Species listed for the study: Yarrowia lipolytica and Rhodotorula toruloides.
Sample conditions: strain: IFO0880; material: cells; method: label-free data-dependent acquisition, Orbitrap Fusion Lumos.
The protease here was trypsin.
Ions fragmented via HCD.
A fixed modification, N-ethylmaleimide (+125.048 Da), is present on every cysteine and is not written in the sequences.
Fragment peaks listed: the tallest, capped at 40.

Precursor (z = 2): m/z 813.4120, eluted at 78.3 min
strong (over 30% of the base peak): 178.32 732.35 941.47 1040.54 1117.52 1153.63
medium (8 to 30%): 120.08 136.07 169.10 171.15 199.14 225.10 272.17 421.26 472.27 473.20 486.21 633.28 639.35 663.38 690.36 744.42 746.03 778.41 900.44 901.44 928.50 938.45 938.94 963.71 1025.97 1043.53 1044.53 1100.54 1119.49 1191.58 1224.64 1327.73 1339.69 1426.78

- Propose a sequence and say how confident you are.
  1) AAGSDALVYDELFVR (0.99)

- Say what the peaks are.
  120.08 (F immonium), 136.07 (Y immonium), 421.26 (y_3), 473.20 (b_6), 663.38 (y_5), 778.41 (y_6), 941.47 (y_7), 1040.54 (y_8), 1153.63 (y_9), 1224.64 (y_10), 1339.69 (y_11)
Probably mixed in: SHNFFVPAIPSSSPSEFSHFDANPQFVPR (4+), giving 225.10 (b_2), 272.17 (y_2), 486.21 (b_4), 633.28 (b_5), 732.35 (b_6), 900.44 (b_8), 928.50 (y_8), 1043.53 (y_9)